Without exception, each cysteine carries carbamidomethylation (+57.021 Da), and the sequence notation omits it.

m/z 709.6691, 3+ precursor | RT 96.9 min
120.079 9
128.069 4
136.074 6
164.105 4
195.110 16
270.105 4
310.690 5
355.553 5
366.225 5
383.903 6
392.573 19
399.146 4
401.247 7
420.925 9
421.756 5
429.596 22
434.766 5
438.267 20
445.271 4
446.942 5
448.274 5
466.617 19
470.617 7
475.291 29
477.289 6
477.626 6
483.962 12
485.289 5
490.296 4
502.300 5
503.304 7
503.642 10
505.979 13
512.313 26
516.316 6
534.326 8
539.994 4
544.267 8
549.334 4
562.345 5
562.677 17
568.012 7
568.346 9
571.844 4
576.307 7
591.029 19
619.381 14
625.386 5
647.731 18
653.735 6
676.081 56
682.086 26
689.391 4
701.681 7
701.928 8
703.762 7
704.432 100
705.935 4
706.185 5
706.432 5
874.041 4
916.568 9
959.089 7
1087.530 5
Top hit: VSFEDSFIDPGDEIMAQVK
Chance of being right: 60%
Close rivals: none
Peaks accounted for:
445.271: y(4)
576.307: y(5) +M
689.391: y(6) +I
1087.530: y(10)
544.267: y(10) 2+
120.079: immonium F

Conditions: Experimental condition: organism: Nicotiana benthamiana. The digest was prepared with trypsin. MS2 spectra: HCD, acquired on Orbitrap Exploris 480.